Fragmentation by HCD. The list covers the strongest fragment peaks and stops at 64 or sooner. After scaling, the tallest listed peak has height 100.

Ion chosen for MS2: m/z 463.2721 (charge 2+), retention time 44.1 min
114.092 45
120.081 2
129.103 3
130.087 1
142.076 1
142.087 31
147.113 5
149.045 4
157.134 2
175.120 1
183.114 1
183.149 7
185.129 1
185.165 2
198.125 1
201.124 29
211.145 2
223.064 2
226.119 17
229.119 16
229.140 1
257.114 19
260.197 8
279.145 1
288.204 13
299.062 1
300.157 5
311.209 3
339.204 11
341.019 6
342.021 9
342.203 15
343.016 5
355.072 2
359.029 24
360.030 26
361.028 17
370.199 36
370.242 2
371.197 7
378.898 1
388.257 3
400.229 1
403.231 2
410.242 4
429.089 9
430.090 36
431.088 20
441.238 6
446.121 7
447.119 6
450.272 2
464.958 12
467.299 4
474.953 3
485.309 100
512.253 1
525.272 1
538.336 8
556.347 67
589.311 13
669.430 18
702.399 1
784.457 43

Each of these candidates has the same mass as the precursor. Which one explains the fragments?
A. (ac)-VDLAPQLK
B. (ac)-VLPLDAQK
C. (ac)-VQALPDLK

A
Count of matched b and y ions: 11 for A, 3 for B and 4 for C.

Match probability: 0.99
Labelled peaks:
147.11	y1
260.20	y2
388.26	y3
485.31	y4
556.35	y5
669.43	y6
784.46	y7
142.09	b1
257.11	b2
370.20	b3
441.24	b4
129.10	y1-H2O
130.09	y1-NH3
467.30	y4-H2O
114.09	a1
229.12	a2
342.20	a3
157.13	internal-LA-CO
185.13	internal-LA
198.13	internal-PQ-CO
226.12	internal-PQ
300.16	internal-DLA
339.20	internal-PQL
410.24	internal-LAPQ